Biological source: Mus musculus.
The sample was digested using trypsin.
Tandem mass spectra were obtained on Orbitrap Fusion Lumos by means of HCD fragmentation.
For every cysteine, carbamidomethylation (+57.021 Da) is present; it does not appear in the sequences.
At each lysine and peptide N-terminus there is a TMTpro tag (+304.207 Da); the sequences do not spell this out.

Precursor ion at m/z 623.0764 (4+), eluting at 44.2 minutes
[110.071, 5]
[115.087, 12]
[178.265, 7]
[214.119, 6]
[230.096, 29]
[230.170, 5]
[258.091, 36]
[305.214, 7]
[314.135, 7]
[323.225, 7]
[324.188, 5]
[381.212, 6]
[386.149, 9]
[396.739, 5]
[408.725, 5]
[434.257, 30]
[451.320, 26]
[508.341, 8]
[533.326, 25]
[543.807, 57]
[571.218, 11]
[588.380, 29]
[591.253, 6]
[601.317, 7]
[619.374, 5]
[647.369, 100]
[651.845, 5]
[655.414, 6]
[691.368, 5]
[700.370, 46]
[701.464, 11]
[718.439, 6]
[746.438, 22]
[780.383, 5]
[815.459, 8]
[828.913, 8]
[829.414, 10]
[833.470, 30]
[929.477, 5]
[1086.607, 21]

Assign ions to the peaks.
- 647.37: b3
- 543.81: y6^2+
- 700.37: y9^2+
- 258.09: internal-PC
- 434.26: b1
- 833.47: b5
- 230.10: internal-PC-CO
- 588.38: y2
- 451.32: y1
- 533.33: b2
- 746.44: b4
- 1086.61: y6
- 571.22: internal-PCPTD
- 701.46: y3
- 829.41: y11^2+ M+1
- 386.15: internal-PCQ
- 828.91: y11^2+
- 815.46: b5-H2O
- 305.21: intact tag
- 314.14: internal-PTD
- 601.32: y7^2+
- 718.44: a4
- 214.12: internal-VN
- 780.38: y10^2+
- 651.85: y8^2+
- 619.37: a3
- 110.07: imm H
- 691.37: y9-H2O^2+

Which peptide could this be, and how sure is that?
* EVNVSPCPTDPCQLHK, probability 99%

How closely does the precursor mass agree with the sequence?
Calculation gives m/z 623.0748, hence an error of +2.6 ppm.

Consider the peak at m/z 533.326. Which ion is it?
The signal at m/z 533.326 corresponds to b2, namely the first 2 residues (EV), charge 1+.

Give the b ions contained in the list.
b1, b2, b3, b4 and b5.